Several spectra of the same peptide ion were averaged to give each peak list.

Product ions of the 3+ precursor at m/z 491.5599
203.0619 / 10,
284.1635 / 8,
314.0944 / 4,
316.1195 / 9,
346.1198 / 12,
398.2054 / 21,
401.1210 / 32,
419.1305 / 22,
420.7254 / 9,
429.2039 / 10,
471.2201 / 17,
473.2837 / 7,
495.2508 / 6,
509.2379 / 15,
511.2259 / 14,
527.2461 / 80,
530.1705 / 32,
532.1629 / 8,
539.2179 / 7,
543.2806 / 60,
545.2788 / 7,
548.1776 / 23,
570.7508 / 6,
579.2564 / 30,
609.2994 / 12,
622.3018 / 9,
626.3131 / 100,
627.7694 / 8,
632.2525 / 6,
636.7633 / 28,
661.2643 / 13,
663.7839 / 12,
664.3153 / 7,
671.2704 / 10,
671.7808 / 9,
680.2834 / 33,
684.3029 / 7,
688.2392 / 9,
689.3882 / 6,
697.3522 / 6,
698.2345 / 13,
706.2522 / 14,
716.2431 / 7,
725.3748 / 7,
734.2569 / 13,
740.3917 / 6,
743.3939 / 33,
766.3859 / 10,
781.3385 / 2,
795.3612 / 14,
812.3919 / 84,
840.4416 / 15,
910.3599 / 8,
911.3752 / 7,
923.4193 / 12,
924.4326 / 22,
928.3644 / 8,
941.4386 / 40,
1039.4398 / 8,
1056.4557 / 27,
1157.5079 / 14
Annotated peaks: y5 (626.3131), y6 (812.3919), y4 (527.2461), y7 (941.4386), y11++ (680.2834), y9++ (579.2564), y10++ (636.7633), y8 (1056.4557), internal SDTD (419.1305), y7-NH3 (924.4326), y3 (398.2054), y7++ (471.2201), y4-H2O (509.2379), y9 (1157.5079), y6-NH3 (795.3612), b6 (661.2643), internal TDE (346.1198), y7-H2O (923.4193), b11++ (663.7839), y5-NH3 (609.2994), internal SD (203.0619), y11-H2O++ (671.2704), y11-NH3++ (671.7808), internal EW (316.1195), y2 (284.1635), y8-NH3 (1039.4398), y10-H2O++ (627.7694), b8-H2O (928.3644), y9-NH3++ (570.7508)
Top candidate: ISDTDEWVENHK
Probability: 0.99
Other contenders: n/a
Modifications: none; Molecular formula: C63H93N17O24; Theoretical neutral mass: 1471.6579 Da; Cleavages seen: 11 of 11

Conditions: Material from Zea mays was analysed. Spectra were acquired by CID fragmentation.